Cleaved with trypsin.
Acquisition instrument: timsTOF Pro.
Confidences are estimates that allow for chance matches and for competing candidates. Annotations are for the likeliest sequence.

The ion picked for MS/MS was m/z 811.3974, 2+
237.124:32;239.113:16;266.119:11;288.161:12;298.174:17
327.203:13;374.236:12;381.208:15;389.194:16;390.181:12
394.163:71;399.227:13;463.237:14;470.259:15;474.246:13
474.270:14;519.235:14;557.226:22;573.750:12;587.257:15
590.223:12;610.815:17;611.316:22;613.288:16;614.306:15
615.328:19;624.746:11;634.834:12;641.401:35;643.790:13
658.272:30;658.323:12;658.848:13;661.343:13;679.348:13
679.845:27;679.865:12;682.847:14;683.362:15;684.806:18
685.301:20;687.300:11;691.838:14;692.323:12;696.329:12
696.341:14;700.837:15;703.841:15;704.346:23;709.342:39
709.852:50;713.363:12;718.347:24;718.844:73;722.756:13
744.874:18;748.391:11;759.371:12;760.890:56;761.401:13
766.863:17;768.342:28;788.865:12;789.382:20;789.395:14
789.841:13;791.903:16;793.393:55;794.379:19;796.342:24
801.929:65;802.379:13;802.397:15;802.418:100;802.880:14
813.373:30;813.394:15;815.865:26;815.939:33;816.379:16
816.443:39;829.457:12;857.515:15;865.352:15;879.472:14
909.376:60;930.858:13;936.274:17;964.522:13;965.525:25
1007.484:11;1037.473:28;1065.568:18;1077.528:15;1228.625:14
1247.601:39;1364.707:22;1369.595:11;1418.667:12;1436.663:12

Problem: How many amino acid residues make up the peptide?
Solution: Peptide length = 14 residues.

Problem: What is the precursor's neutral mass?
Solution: Evaluating 2 × (m/z − 1.00728) gives 1620.780 Da.

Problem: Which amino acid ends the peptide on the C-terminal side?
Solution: Residue: alanine (A).

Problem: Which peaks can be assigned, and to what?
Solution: 964.522 -> y9+ | 1065.568 -> y10+ | 1228.625 -> y11+ | 679.348 -> y12++ | 394.163 -> b3+ | 557.226 -> b4+ | 658.272 -> b5+ | 909.376 -> b7+ | 1037.473 -> b8+ | 519.235 -> b8++ | 1247.601 -> b10+ | 718.347 -> b12++ | 766.863 -> b13++ | 470.259 -> y5-H2O+ | 474.246 -> y9-NH3++ | 1418.667 -> b12-NH3+ | 709.342 -> b12-H2O++ | 237.124 -> a2+ | 802.397 -> precursor-H2O++ | 802.880 -> precursor-NH3++ | 298.174 -> int PIS | 399.227 -> int PIST

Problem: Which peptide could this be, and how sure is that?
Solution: TYEYTHNKPISTPA
ID confidence: 99%

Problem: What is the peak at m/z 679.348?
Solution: Assignment for m/z 679.348: y12++, i.e. the last 12 residues (EYTHNKPISTPA), charge 2+.

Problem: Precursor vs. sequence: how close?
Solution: Computed m/z 811.3965, giving +1.1 ppm error.